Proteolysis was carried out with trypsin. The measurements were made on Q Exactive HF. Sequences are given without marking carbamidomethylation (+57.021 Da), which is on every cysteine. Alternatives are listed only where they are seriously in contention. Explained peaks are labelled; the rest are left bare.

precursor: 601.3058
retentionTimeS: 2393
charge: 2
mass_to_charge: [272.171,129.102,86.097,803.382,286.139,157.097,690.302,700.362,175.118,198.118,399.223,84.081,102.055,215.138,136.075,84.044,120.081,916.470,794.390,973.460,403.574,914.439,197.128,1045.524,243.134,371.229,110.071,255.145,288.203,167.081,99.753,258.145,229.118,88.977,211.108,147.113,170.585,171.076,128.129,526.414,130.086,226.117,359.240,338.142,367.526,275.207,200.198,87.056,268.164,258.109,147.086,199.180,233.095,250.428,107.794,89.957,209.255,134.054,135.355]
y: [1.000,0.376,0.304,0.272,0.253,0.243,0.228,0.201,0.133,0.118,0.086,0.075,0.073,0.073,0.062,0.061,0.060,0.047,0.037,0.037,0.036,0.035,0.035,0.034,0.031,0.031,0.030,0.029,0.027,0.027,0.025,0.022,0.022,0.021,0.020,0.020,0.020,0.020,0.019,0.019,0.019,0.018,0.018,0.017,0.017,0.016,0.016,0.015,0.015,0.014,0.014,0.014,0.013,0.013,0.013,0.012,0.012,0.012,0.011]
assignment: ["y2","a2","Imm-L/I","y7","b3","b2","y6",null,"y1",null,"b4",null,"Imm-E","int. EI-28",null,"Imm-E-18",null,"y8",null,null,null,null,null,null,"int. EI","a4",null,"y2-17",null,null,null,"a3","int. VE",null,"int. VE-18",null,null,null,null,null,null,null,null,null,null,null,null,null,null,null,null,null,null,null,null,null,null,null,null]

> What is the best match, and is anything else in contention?
1. GVEIISTDDPR | 0.99

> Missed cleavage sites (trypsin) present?
Missed sites: 0.

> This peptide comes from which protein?
Laminin subunit alpha-1 (A0A5K4FDV5), residues 1430 to 1440.

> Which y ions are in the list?
y1, y2, y6, y7 and y8.

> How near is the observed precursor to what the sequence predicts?
The computed m/z is 601.3066; the error is therefore -1.3 ppm.